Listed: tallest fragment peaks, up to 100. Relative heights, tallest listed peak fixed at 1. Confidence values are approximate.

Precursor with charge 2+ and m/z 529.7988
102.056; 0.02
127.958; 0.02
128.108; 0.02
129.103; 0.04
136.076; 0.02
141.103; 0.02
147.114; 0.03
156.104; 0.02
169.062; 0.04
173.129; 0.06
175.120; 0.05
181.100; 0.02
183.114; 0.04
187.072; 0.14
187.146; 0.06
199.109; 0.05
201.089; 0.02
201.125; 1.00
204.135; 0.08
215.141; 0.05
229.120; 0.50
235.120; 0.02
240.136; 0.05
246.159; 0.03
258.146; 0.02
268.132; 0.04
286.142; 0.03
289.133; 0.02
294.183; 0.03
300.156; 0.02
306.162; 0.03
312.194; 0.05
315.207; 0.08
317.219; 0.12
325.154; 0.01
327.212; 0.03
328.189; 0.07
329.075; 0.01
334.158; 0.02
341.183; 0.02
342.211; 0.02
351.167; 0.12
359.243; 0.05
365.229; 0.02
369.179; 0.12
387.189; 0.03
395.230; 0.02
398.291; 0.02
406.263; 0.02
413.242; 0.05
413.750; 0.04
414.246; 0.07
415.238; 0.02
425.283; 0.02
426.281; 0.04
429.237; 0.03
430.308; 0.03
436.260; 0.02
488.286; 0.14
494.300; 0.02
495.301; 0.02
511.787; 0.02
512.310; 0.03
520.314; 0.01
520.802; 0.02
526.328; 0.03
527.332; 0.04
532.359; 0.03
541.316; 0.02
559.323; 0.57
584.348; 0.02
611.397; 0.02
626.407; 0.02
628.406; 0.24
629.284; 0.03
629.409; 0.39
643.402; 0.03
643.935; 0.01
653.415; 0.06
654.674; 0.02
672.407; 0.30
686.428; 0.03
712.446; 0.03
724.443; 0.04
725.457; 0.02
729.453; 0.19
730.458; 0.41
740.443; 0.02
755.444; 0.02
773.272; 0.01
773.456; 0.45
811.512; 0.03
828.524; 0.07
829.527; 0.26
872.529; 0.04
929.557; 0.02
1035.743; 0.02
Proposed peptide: EGVTLAELAR
Probability correct: 0.99
Modifications: none; Formula: C45H79N13O16; Calculated mass: 1057.5768 Da; Mass error: +5.9 ppm; Cleavages seen: 8 of 9; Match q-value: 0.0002; Protein match: Polyprenyl synthetase (C3Y92_09320, A0A4P6HJV2); Location: 170-179; Measured neutral mass: 1057.583 Da; Stretches of unproven order: E1-G2
Fragment matches: y1 (175.120), y2 (246.159), y3 (359.243), y4 (488.286), y5 (559.323), y6 (672.407), y7 (773.456), y8 (872.529), b2 (187.072), b3 (286.142), b4 (387.189), y5-H2O (541.316), y7-H2O (755.444), b2-H2O (169.062), b3-H2O (268.132), b4-H2O (369.179), a1 (102.056), a3 (258.146)
Apparently also in the isolation window: DLVTPTIIGK/2 at m/z 528.82, with y1 (147.114), y2 (204.135), b2 (229.120), y3 (317.219), b3 (328.189), b4 (429.237), y4 (430.308), y6 (628.406), y7 (729.453), y8 (828.524)

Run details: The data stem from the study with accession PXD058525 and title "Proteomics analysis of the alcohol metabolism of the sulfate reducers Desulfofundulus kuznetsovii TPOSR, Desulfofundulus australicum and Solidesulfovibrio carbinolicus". Experimental condition: material: cells; genotype: wild type; treatment: electron donor: ethanol; dose: 20 mM; medium: sulfate basal medium with cobalt and vitamin B12; time: mid-exponential phase. The proteins were cleaved with trypsin. Instrument: Orbitrap Exploris 480; fragmentation: HCD.